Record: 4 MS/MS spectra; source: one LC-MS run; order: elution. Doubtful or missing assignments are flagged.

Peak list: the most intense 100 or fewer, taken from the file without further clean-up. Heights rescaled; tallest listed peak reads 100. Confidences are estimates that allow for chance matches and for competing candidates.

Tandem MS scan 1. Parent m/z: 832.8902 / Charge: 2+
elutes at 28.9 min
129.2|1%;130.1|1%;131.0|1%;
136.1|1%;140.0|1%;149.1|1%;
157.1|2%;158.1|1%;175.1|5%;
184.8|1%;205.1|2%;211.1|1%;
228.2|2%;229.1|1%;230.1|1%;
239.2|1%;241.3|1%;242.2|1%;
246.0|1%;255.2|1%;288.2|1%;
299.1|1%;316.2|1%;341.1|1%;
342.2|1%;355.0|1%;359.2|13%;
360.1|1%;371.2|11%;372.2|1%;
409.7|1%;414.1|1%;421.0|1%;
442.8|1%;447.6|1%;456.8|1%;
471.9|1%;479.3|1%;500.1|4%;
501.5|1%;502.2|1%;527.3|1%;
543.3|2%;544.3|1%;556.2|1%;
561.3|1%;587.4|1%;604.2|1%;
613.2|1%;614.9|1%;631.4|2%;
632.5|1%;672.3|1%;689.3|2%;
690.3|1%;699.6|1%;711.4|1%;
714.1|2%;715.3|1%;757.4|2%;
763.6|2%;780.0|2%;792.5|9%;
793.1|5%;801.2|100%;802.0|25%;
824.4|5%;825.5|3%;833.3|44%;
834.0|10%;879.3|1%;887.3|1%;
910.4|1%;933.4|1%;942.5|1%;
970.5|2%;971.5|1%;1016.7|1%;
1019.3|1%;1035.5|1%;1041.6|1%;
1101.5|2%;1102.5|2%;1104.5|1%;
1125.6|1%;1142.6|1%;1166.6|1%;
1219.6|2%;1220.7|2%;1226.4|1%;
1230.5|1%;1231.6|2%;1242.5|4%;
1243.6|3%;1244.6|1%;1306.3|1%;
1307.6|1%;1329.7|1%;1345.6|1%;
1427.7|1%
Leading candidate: RVDEMPM[Oxidation]TQSDIAR (likely); else RVDEM[Oxidation]PMTQSDIAR (long shot)
Organism: Mycolicibacterium smegmatis
Identified fragments, taking the likeliest candidate:
- 175.1: y1
- 359.2: y3
- 360.1: y3 13C
- 371.2: b3
- 372.2: b3 13C
- 500.1: b4
- 631.4: b5
- 632.5: b5 13C

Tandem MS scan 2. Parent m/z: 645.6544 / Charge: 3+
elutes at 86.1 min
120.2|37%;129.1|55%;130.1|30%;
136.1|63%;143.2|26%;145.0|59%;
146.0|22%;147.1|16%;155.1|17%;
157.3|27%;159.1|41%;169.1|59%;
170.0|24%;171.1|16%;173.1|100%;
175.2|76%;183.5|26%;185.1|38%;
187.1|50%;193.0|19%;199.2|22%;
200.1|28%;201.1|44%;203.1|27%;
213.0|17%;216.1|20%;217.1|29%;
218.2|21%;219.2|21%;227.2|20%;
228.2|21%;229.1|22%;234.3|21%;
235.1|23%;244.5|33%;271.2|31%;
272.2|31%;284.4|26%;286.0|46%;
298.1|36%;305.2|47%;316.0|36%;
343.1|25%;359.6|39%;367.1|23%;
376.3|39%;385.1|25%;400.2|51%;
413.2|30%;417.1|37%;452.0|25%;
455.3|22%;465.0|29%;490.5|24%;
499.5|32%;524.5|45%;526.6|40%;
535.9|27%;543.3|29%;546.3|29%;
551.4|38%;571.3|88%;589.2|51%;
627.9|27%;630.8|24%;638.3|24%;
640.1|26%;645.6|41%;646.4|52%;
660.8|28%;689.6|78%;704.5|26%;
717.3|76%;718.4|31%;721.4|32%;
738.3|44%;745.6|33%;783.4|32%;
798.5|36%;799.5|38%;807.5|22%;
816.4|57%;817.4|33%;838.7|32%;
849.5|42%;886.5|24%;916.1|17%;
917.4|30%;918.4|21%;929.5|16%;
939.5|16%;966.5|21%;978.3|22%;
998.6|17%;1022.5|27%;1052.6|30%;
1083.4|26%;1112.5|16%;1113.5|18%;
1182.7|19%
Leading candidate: TATDEAVQMATVAAQAAASK (very likely)
Molecular formula: C79H135N23O31S
Calculated monoisotopic mass: 1933.9415 Da
Organism: Mycolicibacterium smegmatis
Identified fragments:
- 129.1: y1-H2O
- 145.0: a2
- 147.1: y1
- 155.1: b2-H2O
- 173.1: b2
- 216.1: y2-H2O
- 217.1: y2-NH3
- 234.3: y2
- 305.2: y3
- 376.3: y4
- 551.4: b11-H2O²⁺ or y12-H2O²⁺
- 589.2: b6
- 717.3: y8
- 718.4: y8 13C
- 816.4: b8 or y9
- 917.4: y19²⁺ or y10

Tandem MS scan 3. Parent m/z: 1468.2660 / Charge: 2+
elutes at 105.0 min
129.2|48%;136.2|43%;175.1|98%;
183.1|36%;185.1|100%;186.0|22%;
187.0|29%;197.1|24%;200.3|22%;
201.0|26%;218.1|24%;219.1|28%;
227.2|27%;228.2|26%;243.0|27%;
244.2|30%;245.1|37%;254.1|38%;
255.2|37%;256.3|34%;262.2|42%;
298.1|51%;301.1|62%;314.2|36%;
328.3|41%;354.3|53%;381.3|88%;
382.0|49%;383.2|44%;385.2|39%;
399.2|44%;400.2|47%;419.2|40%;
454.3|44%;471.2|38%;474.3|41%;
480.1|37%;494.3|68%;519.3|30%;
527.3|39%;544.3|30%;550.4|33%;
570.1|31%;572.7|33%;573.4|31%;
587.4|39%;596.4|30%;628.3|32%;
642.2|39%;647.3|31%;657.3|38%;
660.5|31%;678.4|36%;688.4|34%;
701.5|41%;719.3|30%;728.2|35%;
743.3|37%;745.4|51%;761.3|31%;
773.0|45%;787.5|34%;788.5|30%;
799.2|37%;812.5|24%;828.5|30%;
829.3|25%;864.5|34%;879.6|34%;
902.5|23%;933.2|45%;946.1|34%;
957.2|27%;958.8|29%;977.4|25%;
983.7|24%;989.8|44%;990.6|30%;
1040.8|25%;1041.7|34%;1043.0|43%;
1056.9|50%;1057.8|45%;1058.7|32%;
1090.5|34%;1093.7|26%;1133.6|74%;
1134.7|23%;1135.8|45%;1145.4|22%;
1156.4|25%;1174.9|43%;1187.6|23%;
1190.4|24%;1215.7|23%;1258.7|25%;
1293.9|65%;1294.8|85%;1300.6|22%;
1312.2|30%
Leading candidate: ALLTIGDQFPEYDLTAVVGGDLSKVDAK (very likely)
Molecular formula: C132H211N31O44
Calculated monoisotopic mass: 2934.5226 Da
Organism: Mycolicibacterium smegmatis
Identified fragments:
- 129.2: y1-H2O
- 136.2: immonium Y
- 185.1: b2
- 201.0: y2-NH3
- 218.1: y2
- 298.1: b3
- 399.2: b4
- 647.3: y6
- 812.5: b8
- 1187.6: y12
- 1258.7: y13

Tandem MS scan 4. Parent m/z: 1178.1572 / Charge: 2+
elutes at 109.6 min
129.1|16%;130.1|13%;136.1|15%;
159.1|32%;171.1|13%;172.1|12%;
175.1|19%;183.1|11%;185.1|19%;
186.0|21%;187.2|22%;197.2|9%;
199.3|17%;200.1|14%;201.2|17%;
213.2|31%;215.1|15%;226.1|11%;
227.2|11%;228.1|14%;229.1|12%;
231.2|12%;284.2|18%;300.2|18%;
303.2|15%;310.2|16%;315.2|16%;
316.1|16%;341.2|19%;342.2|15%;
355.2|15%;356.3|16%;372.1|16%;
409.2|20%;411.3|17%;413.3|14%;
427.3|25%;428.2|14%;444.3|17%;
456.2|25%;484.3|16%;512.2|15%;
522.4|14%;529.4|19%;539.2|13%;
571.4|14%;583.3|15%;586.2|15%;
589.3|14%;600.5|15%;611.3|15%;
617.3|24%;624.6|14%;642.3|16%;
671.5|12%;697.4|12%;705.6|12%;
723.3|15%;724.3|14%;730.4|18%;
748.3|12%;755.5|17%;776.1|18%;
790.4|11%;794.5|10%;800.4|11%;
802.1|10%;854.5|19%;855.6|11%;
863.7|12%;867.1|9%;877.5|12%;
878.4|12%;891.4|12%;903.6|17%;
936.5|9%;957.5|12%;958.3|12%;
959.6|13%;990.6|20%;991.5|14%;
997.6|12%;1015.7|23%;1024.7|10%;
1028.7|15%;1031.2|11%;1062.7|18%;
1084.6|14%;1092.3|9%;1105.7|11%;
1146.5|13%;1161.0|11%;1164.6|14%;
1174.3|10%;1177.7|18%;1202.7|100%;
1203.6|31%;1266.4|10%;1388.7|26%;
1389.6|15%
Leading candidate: VLITIENAIWPDLFIAGGGISR (near certain)
Molecular formula: C110H175N27O30
Calculated monoisotopic mass: 2354.2998 Da
Organism: Mycolicibacterium smegmatis
Identified fragments:
- 159.1: immonium W
- 175.1: y1
- 185.1: a2
- 213.2: b2
- 427.3: b4
- 522.4: b5-H2O
- 617.3: y7
- 730.4: y8
- 755.5: a7
- 854.5: b8
- 855.6: b8 13C
- 877.5: y9
- 990.6: y10
- 991.5: y10 13C
- 1015.7: y19²⁺
- 1105.7: y11
- 1202.7: y12
- 1203.6: y12 13C
- 1388.7: y13
- 1389.6: y13 13C

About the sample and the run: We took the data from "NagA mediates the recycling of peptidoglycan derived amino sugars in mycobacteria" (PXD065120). Sample species: Mycolicibacterium smegmatis. Sample conditions: material: whole cells; medium: Middlebrook 7H9; time: mid-exponential phase (OD600 0.8); genotype: wild type. Proteins were digested with trypsin. MS used: Orbitrap Fusion. The fragment scans are low resolution (about ±0.5 m/z).